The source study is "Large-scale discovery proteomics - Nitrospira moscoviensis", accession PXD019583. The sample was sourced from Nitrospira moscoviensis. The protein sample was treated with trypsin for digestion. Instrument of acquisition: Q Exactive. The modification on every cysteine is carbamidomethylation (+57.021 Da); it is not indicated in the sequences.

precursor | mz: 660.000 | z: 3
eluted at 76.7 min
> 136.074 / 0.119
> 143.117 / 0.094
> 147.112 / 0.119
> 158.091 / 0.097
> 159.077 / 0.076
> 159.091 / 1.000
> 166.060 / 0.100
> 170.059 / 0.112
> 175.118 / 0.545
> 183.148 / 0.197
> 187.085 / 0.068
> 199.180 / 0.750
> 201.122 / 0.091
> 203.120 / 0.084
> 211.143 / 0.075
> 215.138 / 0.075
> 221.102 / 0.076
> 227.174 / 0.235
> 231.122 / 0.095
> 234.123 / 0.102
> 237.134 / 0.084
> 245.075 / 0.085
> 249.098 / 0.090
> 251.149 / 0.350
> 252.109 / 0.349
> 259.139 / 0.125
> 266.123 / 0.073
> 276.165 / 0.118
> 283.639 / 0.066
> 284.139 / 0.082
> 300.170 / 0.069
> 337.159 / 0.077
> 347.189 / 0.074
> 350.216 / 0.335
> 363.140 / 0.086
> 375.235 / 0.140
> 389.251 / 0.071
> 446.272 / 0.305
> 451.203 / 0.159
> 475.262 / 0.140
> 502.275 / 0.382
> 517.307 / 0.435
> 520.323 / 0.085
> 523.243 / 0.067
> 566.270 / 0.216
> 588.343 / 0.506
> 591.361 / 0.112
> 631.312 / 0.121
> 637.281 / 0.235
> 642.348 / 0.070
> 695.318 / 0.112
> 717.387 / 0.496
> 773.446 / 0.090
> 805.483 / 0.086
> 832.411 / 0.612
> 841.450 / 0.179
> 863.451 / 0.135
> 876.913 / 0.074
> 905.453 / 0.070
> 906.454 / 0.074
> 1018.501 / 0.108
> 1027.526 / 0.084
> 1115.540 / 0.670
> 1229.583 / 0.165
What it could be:
- LLWAQHNPWDEAAAVTR | 99%
Modifications: none; Matched intensity: 63%; Backbone bonds with an ion: 12 of 16; Protein: Csm6 6H domain-containing protein (NITMOv2_4618, A0A0K2GJ71); Location: 144-160; Observed mass: 1976.978 Da
What each peak is:
175.118: y1
276.165: y2
375.235: y3
446.272: y4
517.307: y5
588.343: y6
717.387: y7
832.411: y8
1018.501: y9
1115.540: y10
1229.583: y11
227.174: b2
863.451: b7
631.312: b10 2+
158.091: y1-NH3
259.139: y2-NH3
199.180: a2
201.122: int. VT
245.075: int. DE
252.109: int. HN
266.123: int. QH
284.139: int. PW
300.170: int. LW
337.159: int. AQH
451.203: int. AQHN
523.243: int. WAQH
159.091: imm(W)